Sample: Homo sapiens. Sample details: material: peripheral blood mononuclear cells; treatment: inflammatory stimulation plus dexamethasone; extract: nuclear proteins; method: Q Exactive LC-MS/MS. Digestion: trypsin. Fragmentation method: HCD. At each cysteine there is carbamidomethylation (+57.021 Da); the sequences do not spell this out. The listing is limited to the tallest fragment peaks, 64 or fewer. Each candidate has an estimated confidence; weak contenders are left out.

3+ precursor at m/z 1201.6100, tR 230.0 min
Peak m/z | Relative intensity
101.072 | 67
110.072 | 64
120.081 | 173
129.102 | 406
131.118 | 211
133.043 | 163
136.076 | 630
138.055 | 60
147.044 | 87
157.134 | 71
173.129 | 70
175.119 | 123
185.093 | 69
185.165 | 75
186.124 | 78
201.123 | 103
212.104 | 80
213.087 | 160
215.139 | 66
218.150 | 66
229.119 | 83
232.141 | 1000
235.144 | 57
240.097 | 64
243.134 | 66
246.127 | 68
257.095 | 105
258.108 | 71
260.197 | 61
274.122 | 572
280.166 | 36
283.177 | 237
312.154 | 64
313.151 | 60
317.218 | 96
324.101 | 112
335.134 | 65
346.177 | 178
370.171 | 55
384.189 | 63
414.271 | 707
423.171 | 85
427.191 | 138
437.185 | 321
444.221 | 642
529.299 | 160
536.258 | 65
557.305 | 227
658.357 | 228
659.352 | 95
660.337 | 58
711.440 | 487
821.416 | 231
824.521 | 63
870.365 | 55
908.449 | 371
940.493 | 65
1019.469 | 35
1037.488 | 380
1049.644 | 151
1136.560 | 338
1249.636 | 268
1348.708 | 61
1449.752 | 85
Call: LCYVGYNIEQEQKLALETTVLVESYTLPDGR selected as M+1, very likely, 90%
Chemical formula: C160H253N39O53S
Monoisotopic mass: 3600.8022 Da
Matched intensity: 62%
Protein match: Actin-related protein 2 (ACTR2, P61160)
Protein positions: 220-250
Organism: Homo sapiens
Order taken from the database: L1-C2, G5-T18, P28-D29
Annotation:
m/z 101.072: Q immonium
m/z 133.043: C(cam) immonium
m/z 136.076: Y immonium
m/z 173.129: int(TV-CO)
m/z 175.119: y1
m/z 185.093: int(PD-CO)
m/z 201.123: int(TV)
m/z 213.087: int(PD)
m/z 215.139: int(TL)
m/z 229.119: int(VE)
m/z 232.141: y2
m/z 240.097: int(EQ-H2O)
m/z 243.134: int(IE)
m/z 246.127: a2
m/z 258.108: int(EQ)
m/z 274.122: b2
m/z 324.101: int(CY)
m/z 335.134: int(GYN)
m/z 423.171: int(CYV)
m/z 427.191: y4-NH3
m/z 437.185: b3
m/z 444.221: y4
m/z 536.258: b4
m/z 557.305: y5
m/z 658.357: y6
m/z 821.416: y7
m/z 908.449: y8
m/z 1037.488: y9
m/z 1136.560: y10
m/z 1249.636: y11
m/z 1348.708: y12
m/z 1449.752: y13